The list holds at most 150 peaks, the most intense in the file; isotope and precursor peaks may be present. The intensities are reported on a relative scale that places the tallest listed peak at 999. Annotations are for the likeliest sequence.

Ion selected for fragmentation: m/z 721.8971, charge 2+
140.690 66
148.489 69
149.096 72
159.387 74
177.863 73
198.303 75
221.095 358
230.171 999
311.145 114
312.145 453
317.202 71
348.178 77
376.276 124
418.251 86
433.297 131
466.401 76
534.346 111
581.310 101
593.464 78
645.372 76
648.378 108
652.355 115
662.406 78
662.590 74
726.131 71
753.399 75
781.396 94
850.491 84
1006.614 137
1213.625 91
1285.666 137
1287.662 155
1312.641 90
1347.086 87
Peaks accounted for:
376.276: y_1
433.297: y_2
534.346: y_3
662.406: y_4
317.202: b_1
418.251: b_2
581.310: b_3
652.355: b_4
781.396: b_5
645.372: y_4-NH3
753.399: a_5
230.171: tag ion
Match: [+229.1629]-STYAEQTGK[+229.1629]
Chance of being right: 0.99
Modifications: a TMT 6/10/11-plex tag on the N-terminus and a TMT 6/10/11-plex tag on K9
Error: -1.5 ppm
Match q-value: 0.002
Protein match: Acyl-CoA dehydrogenase family member 10 (ACAD10, Q6JQN1)
Location: 576-584
Protein's organism: Homo sapiens
Neutral mass: 1441.780 Da

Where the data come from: This sample is of Homo sapiens origin. Conditions of this sample: material: lysate mix of HEK293, K-562, HepG2 cells and placenta; method: kinobeads pull-down, TMT labelled. Proteins were proteolysed with trypsin.